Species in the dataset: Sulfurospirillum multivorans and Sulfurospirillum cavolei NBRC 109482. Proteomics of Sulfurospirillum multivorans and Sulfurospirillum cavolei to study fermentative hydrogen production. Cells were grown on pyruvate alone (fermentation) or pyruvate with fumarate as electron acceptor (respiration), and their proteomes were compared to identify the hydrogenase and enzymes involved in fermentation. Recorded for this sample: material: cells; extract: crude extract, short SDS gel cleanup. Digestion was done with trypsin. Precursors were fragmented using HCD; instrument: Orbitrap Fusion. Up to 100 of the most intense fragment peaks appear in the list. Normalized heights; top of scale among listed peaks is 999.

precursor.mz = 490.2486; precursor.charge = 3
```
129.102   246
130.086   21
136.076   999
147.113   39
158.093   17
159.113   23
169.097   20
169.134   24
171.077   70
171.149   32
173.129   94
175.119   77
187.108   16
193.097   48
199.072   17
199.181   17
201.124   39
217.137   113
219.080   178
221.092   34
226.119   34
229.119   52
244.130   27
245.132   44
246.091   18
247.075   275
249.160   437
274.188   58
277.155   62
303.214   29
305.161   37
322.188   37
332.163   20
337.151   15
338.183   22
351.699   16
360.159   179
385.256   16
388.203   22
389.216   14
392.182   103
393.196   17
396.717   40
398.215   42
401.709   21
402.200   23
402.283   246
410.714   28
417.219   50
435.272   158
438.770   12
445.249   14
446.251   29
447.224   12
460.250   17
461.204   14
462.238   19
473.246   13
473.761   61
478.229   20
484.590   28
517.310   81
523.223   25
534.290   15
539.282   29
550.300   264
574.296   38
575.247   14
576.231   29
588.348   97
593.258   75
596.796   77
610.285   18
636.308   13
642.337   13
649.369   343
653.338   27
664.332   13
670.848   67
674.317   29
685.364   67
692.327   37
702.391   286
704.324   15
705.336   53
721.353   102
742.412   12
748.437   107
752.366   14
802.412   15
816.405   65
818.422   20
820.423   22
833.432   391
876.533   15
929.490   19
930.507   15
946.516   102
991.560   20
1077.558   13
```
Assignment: YLDMIMNADVRK
Match confidence: near certain
Calculated monoisotopic mass: 1467.7214 Da | Precursor error: +1.7 ppm | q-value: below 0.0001 | Neutral mass: 1467.724 Da | Residues whose order the peaks leave open: none
Peak assignments:
| m/z | ion |
|---|---|
| 147.113 | y1 |
| 303.214 | y2 |
| 402.283 | y3 |
| 517.310 | y4 |
| 588.348 | y5 |
| 702.391 | y6 |
| 351.699 | y6++ |
| 833.432 | y7 |
| 417.219 | y7++ |
| 946.516 | y8 |
| 473.761 | y8++ |
| 1077.558 | y9 |
| 539.282 | y9++ |
| 596.796 | y10++ |
| 653.338 | y11++ |
| 277.155 | b2 |
| 392.182 | b3 |
| 523.223 | b4 |
| 636.308 | b5 |
| 129.102 | y1-H2O |
| 130.086 | y1-NH3 |
| 385.256 | y3-NH3 |
| 685.364 | y6-NH3 |
| 816.405 | y7-NH3 |
| 929.490 | y8-NH3 |
| 249.160 | a2 |
| 201.124 | int(LD-CO) |
| 217.137 | int(MI-CO) |
| 219.080 | int(DM-CO) |
| 229.119 | int(LD) |
| 245.132 | int(MI) |
| 246.091 | int(MN) |
| 247.075 | int(DM) |
| 360.159 | int(LDM) |
| 473.246 | int(LDMI) |
| 136.076 | imm. Y |
Likely interfering peptide: KGYEDKVVDIFR, charge 3, m/z 490.26; its peaks: y1 175.119, y2 322.188, y3 435.272, b4 478.229, y4 550.300, b5 593.258, y5 649.369, b6 721.353, y6 748.437, b7 820.423, y7 876.533, y8 991.560